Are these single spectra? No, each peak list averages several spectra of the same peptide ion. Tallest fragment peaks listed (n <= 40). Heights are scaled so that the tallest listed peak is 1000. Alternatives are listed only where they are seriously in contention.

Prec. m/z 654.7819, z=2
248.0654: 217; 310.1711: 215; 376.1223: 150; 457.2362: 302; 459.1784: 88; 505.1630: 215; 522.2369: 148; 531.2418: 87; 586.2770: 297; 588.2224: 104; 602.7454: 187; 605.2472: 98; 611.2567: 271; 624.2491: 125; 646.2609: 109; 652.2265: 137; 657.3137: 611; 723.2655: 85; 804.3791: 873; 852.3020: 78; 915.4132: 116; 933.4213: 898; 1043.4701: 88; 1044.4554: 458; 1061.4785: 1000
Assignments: 248.07 [b2+], 310.17 [y2+], 376.12 [b3+], 457.24 [y3+], 505.16 [b4+], 522.24 [y8-H2O++], 531.24 [y8++], 586.28 [y4+], 602.75 [y9-NH3++], 611.26 [y9++], 646.26 [p-NH3++], 652.23 [b5+], 657.31 [y5+], 723.27 [b6+], 804.38 [y6+], 852.30 [b7+], 915.41 [y7-H2O+], 933.42 [y7+], 1043.47 [y8-H2O+], 1044.46 [y8-NH3+], 1061.48 [y8+]
Leading candidate: SC[Carbamidomethyl]QEFAEFYK
Confidence: 99%
Calculated mass: 1307.5492 Da
Share of listed intensity explained: 94%
Bonds covered: 8 of 9
Order not fixed by the main ion series: Y9-K10

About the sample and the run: Biological source: Zea mays. MS2 fragmentation method: CID.